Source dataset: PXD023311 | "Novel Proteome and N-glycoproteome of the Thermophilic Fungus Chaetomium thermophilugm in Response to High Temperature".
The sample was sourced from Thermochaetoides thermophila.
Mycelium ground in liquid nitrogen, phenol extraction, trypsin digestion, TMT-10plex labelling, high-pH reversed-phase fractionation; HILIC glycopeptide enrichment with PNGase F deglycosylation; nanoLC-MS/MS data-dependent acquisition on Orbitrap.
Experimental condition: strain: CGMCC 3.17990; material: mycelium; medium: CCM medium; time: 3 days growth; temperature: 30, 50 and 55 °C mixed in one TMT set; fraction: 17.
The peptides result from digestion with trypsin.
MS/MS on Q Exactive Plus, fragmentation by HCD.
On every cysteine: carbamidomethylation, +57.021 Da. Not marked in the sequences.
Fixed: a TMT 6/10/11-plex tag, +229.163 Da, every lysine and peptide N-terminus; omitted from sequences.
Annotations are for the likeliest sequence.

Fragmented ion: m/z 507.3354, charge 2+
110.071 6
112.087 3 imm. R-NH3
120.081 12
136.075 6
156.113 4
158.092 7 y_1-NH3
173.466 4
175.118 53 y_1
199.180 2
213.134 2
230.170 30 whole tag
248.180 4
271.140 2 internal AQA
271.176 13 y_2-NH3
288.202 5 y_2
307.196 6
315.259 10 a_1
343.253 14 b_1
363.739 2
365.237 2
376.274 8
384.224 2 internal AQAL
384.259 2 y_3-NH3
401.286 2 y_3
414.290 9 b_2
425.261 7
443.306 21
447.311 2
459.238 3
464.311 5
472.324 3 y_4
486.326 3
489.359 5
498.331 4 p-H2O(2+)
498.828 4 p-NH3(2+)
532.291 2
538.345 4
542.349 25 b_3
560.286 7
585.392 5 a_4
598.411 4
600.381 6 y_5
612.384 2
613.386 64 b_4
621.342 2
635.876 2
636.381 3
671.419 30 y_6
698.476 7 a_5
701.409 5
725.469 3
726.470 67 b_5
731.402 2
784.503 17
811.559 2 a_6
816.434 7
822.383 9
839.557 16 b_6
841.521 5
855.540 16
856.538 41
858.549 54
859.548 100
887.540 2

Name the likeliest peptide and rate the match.
LAQALIR
Conf.: firm
Lower-ranked matches: -

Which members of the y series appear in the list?
y1, y2, y3, y4, y5 and y6.

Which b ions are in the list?
b1, b2, b3, b4, b5 and b6.

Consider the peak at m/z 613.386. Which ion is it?
The m/z 613.386 peak is b_4, meaning the first 4 residues (LAQA), charge 1+.